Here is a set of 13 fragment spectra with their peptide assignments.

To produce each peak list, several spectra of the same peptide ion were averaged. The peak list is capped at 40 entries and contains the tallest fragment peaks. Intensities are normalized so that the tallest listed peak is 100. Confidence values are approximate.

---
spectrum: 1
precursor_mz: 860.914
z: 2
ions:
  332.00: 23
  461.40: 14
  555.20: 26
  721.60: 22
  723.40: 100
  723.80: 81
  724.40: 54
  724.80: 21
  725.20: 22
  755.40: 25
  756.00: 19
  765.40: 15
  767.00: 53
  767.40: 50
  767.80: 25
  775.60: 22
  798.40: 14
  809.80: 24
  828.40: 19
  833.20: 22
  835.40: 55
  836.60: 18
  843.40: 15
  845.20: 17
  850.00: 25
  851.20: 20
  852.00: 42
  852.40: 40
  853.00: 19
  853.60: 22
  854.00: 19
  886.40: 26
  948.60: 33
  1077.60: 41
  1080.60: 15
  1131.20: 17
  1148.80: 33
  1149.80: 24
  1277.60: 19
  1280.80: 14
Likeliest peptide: GMSPAEAEINFLENAK
Confidence: firm, 99%
Bond coverage: 10 of 15; Stretches of unproven order: G1-M2, P4-A5, F11-L12, N14-K16
Peak annotations:
mz,ion
332.00,y3
461.40,y4
555.20,b6-H2O
721.60,y6
723.40,y13 2+
755.40,b8-H2O
767.00,y14 2+
835.40,y7
836.60,y7 13C
852.00,p-H2O 2+
886.40,b9
948.60,y8
1077.60,y9
1148.80,y10
1149.80,y10 13C
1277.60,y11

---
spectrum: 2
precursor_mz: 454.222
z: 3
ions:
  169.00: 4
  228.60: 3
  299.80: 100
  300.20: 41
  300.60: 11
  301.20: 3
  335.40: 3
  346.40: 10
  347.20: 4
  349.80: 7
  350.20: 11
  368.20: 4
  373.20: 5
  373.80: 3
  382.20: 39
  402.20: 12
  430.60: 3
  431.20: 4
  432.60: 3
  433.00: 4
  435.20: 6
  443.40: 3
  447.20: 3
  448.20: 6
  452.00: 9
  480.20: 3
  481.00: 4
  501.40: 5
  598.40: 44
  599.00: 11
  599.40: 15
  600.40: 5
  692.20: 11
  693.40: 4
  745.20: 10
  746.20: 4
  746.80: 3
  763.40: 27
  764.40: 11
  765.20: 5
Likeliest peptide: LDDSM[Oxidation]GGAPVQVR
Confidence: good, 90%
Bond coverage: 5 of 12; Stretches of unproven order: L1-S4, M5-G7, Q11-R13
Peak annotations:
mz,ion
299.80,y5 2+
335.40,y6 2+
382.20,b8 2+
402.20,y3
431.20,b4
480.20,b10 2+
501.40,y4
598.40,y5
692.20,b7
763.40,b8
764.40,b8 13C

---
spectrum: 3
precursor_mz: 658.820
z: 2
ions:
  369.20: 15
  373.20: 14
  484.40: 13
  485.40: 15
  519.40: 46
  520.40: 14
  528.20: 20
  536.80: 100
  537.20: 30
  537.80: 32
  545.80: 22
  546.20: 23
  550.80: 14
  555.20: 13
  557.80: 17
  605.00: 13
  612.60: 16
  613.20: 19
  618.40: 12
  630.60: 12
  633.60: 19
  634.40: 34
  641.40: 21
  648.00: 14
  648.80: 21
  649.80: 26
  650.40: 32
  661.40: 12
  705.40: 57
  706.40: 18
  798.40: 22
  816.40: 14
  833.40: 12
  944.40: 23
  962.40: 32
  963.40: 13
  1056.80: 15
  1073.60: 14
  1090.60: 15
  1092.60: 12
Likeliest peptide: LLQEQADGAEDK
Confidence: firm, 99%
Bond coverage: 6 of 11; Stretches of unproven order: G8-K12
Peak annotations:
mz,ion
484.40,b4
519.40,y5
520.40,y5 13C
536.80,y10-H2O 2+
545.80,y10 2+
612.60,b5
634.40,y6
649.80,p-H2O 2+
705.40,y7
706.40,y7 13C
798.40,b7
833.40,y8
962.40,y9
963.40,y9 13C
1073.60,y10-NH3
1090.60,y10

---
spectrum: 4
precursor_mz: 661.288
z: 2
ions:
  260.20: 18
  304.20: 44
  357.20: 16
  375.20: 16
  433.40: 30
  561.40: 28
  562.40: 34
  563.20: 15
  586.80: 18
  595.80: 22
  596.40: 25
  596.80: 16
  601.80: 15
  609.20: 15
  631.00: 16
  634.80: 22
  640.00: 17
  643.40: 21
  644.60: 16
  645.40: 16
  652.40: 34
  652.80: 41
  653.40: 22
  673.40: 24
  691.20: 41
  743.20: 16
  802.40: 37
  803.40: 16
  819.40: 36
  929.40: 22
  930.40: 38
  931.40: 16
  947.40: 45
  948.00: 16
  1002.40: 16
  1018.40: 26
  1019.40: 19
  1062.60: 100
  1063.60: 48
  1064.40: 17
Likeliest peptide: MKDQQEEEER
Confidence: firm, 99%
Bond coverage: 8 of 9; Stretches of unproven order: E9-R10
Peak annotations:
mz,ion
260.20,b2
304.20,y2
357.20,b3-H2O
375.20,b3
433.40,y3
562.40,y4
595.80,y9 2+
652.40,p-H2O 2+
673.40,y5-H2O
691.20,y5
743.20,b6-NH3
819.40,y6
929.40,y7-H2O
947.40,y7
1018.40,b8
1019.40,b8 13C
1062.60,y8
1063.60,y8 13C

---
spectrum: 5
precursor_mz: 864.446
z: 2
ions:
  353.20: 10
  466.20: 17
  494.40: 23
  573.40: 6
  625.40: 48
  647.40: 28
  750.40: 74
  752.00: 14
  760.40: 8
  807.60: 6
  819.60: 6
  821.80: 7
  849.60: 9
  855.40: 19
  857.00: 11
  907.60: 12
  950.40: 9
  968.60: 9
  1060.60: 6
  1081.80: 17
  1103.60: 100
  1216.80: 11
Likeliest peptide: DLPDALPVFIGENEAK
Confidence: good, 90%
Bond coverage: 6 of 15; Stretches of unproven order: D1-L2, P3-A5, P7-V8, G11-K16
Peak annotations:
mz,ion
494.40,b5-H2O
573.40,y5-NH3
625.40,b6
647.40,y6
750.40,y14 2+
760.40,y7
821.80,b8
855.40,p-H2O 2+
907.60,y8
950.40,b9-H2O
968.60,b9
1081.80,b10
1103.60,y10
1216.80,y11

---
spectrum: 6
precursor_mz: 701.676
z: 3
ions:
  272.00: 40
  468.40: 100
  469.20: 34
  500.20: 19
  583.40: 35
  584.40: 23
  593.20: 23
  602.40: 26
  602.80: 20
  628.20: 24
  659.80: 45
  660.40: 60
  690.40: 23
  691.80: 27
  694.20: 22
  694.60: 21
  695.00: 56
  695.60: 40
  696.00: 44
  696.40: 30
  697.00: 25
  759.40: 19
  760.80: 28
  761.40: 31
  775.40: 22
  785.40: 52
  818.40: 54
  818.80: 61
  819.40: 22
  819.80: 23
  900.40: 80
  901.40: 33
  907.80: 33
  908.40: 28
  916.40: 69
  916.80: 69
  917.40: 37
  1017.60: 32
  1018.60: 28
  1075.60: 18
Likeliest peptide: KSGQVQFELWDSDDPVPR
Confidence: firm, 99%
Bond coverage: 7 of 17; Stretches of unproven order: K1-F7, E8-L9, S12-D13, P15-V16, P17-R18
Peak annotations:
mz,ion
468.40,y4
469.20,y4 13C
500.20,b5 or b9-H2O 2+
583.40,y5
602.40,b10 2+
659.80,b11 2+
694.60,b12-H2O 2+
760.80,b13 2+
775.40,b7
785.40,y7
818.80,b14 2+
900.40,y8
901.40,y8 13C
916.80,b16 2+
1017.60,b9

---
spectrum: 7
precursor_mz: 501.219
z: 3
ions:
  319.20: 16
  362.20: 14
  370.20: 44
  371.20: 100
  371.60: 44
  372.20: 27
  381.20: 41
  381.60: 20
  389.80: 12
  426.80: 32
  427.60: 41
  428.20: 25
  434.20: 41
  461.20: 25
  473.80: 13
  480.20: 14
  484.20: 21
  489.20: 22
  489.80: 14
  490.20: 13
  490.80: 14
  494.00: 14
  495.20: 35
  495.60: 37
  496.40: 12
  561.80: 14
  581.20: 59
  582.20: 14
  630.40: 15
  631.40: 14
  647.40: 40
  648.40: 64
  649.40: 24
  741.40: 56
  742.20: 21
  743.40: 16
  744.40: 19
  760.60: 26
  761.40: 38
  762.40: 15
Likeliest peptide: QNYELLC[Carbamidomethyl]M[Oxidation]DGSR
Confidence: firm, 99%
Bond coverage: 6 of 11; Stretches of unproven order: Q1-E4, G10-R12
Peak annotations:
mz,ion
319.20,y3
371.20,y6 2+
381.20,b6 2+
427.60,y7 2+
434.20,y4
461.20,b7 2+
484.20,y8 2+
495.60,p-H2O 3+
581.20,y5
582.20,y5 13C
630.40,y10 2+ or b5-H2O
648.40,b5
649.40,b5 13C
741.40,y6
761.40,b6
762.40,b6 13C

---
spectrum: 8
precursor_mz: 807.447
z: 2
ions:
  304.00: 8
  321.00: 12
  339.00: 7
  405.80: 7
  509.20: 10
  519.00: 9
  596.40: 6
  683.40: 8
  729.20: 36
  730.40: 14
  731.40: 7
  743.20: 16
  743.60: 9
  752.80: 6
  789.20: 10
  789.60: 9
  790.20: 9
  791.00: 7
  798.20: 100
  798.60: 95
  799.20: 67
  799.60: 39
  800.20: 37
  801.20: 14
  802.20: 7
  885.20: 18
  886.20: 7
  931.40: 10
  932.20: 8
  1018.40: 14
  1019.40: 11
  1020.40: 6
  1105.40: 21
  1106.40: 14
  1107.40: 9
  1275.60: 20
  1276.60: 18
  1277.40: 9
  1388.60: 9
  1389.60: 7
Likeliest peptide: KPIGLSSMAPLLAC[Carbamidomethyl]R
Confidence: firm, 99%
Bond coverage: 8 of 14; Stretches of unproven order: G4-L5, M8-A9, P10-L11, L12-R15
Peak annotations:
mz,ion
321.00,b3-H2O
339.00,b3
509.20,b5
519.00,y4
683.40,b7
729.20,y6
743.20,y14 2+
798.20,p-H2O 2+
931.40,y8
1018.40,y9
1019.40,y9 13C
1105.40,y10
1106.40,y10 13C
1275.60,y12
1276.60,y12 13C
1388.60,y13
1389.60,y13 13C

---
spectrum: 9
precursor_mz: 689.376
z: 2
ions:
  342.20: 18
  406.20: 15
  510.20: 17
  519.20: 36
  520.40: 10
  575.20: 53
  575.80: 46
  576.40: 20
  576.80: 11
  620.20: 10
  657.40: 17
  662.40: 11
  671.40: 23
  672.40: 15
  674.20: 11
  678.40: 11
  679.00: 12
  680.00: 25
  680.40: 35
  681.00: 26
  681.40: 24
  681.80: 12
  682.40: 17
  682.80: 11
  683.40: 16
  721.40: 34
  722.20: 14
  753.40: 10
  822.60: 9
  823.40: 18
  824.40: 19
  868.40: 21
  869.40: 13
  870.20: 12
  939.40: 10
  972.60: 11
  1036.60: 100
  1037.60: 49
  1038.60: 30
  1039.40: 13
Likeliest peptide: LDLPAFTTLMQK
Confidence: firm, 99%
Bond coverage: 8 of 11; Stretches of unproven order: L1-D2, M10-K12
Peak annotations:
mz,ion
342.20,b3
406.20,y3
510.20,b5
519.20,y4
575.20,y10 2+
620.20,y5
657.40,b6
680.40,p-H2O 2+
721.40,y6
868.40,y7
869.40,y7 13C
939.40,y8
972.60,b9
1036.60,y9
1037.60,y9 13C

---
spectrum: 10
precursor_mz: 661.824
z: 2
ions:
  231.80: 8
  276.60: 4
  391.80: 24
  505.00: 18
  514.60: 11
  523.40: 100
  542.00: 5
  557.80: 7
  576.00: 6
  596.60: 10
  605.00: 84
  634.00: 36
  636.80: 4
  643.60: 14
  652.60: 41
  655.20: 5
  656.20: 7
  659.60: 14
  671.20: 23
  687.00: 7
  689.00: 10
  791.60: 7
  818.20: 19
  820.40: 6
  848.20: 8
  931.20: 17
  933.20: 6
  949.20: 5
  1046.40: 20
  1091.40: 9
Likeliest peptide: [Acetyl]-AYPTTLELC[Carbamidomethyl]GR
Confidence: firm, 99%
Bond coverage: 9 of 10; Stretches of unproven order: G10-R11
Peak annotations:
mz,ion
231.80,y2
391.80,y3
505.00,y4
514.60,y9-H2O 2+
523.40,y9 2+
576.00,b5
605.00,y10 2+
634.00,y5
652.60,p-H2O 2+
671.20,b6-H2O
689.00,b6
818.20,b7
848.20,y7
931.20,b8
949.20,y8
1046.40,y9
1091.40,b9

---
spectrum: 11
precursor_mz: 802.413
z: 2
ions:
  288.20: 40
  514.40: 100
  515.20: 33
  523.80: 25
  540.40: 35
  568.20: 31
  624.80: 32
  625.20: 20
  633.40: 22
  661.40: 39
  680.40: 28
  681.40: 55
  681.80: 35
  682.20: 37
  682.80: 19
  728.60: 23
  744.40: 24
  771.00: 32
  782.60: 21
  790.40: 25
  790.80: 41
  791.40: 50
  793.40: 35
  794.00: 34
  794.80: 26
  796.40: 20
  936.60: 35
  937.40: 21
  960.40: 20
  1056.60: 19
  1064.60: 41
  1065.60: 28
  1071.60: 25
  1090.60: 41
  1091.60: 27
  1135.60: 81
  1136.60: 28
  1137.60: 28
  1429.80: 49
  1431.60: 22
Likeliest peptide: LELIAQQM[Oxidation]M[Oxidation]PEIR
Confidence: firm, 99%
Bond coverage: 10 of 12; Stretches of unproven order: L1-E2, P10-E11
Peak annotations:
mz,ion
288.20,y2
514.40,y4
523.80,y8-H2O 2+
540.40,b5
568.20,y9 2+
624.80,y10 2+
661.40,y5
681.40,y11 2+
790.40,y6-H2O
793.40,p-H2O 2+
796.40,b7
936.60,y7
937.40,y7 13C
1064.60,y8
1065.60,y8 13C
1090.60,b9
1091.60,b9 13C
1135.60,y9
1136.60,y9 13C
1429.80,b12

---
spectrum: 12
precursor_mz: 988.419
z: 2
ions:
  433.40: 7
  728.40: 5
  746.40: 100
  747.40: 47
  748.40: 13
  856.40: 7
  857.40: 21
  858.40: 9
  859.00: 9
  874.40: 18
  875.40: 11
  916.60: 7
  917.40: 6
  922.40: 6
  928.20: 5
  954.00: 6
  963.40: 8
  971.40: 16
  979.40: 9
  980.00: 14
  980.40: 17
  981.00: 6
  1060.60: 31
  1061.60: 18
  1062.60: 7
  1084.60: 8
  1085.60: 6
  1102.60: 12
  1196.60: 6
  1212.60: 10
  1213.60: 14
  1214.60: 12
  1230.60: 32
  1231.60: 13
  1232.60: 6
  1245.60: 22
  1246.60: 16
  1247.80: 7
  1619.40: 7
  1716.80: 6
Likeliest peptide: MQVDQEGQGEQPSEEER
Confidence: good, 90%
Bond coverage: 6 of 16; Stretches of unproven order: M1-Q2, V3-E6, G7-Q8, G9-E10, P12-E14, E15-R17
Peak annotations:
mz,ion
433.40,y3
728.40,y6-H2O
746.40,y6
747.40,y6 13C
856.40,y7-H2O
857.40,y7-NH3
858.40,y7-NH3 13C
859.00,y15 2+
874.40,y7
875.40,y7 13C
916.60,b8
979.40,p-H2O 2+
980.40,p-NH3 2+
1060.60,y9
1061.60,y9 13C
1084.60,b10-H2O
1102.60,b10
1212.60,b11-H2O
1213.60,b11-NH3
1214.60,b11-NH3 13C
1230.60,b11
1231.60,b11 13C
1245.60,y11
1246.60,y11 13C
1716.80,y15

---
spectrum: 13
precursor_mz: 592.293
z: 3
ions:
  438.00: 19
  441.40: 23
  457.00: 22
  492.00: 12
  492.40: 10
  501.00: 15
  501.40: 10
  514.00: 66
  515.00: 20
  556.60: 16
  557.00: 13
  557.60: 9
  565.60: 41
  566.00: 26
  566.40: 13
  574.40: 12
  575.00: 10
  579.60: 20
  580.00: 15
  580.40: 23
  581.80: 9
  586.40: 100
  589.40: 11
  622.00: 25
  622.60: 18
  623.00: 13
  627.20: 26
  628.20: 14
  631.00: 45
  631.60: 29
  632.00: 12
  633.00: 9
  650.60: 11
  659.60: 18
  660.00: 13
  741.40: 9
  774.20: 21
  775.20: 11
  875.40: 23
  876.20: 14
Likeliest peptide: EVQNNESVTFLGYFK
Confidence: good, 90%
Bond coverage: 6 of 14; Stretches of unproven order: E1-V8, F14-K15
Peak annotations:
mz,ion
438.00,y7 2+
457.00,y3
501.00,b9 2+
514.00,y4
515.00,y4 13C
565.60,b10-H2O 2+
586.40,p-H2O 3+
627.20,y5
628.20,y5 13C
631.00,b11 2+
659.60,b12 2+
741.40,b13 2+
774.20,y6
775.20,y6 13C
875.40,y7

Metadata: Derived from Danio rerio. MS2 fragmentation method: CID. Fragment tolerance: 0.5 m/z.